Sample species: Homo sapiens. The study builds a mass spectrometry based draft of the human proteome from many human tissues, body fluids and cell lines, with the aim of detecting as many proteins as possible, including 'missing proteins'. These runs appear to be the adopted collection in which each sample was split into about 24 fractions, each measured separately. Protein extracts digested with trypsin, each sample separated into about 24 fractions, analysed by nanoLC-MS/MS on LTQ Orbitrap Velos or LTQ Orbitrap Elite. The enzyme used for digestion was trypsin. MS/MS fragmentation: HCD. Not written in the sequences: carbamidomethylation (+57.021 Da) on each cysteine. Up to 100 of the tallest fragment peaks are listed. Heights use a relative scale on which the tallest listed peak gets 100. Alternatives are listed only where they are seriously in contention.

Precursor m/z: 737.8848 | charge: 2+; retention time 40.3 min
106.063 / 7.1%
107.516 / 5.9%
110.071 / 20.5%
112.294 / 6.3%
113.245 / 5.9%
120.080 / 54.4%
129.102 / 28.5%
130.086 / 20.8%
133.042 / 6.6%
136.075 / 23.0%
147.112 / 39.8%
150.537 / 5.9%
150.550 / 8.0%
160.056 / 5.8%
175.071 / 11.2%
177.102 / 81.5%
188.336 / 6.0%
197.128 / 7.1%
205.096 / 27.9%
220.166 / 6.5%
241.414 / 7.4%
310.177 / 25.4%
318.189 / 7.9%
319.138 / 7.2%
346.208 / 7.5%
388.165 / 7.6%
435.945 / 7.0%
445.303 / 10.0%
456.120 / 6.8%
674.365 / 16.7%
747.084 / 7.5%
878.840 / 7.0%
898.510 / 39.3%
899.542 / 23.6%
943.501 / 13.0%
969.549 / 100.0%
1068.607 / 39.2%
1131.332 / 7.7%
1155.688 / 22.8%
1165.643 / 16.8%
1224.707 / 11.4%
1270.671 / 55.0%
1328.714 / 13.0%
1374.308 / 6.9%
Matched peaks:
ion	m/z
y1 +K	147.11
y2 +Y	310.18
y7	898.51
y8 +A	969.55
y9 +V	1068.61
y11 +N(deam)S	1270.67
b2 +GF	205.10
y1-H2O	129.10
y1-NH3	130.09
a2	177.10
F immonium	120.08
Y immonium	136.08
Candidates: {"GFN(deam)SVATARIFYK": 0.70, "GFNSVATARIFYK selected as M+1": 0.30}
From protein: Epoxide hydrolase 1 (EPHX1, P07099)
Organism: Homo sapiens
Precursor neutral mass: 1473.755 Da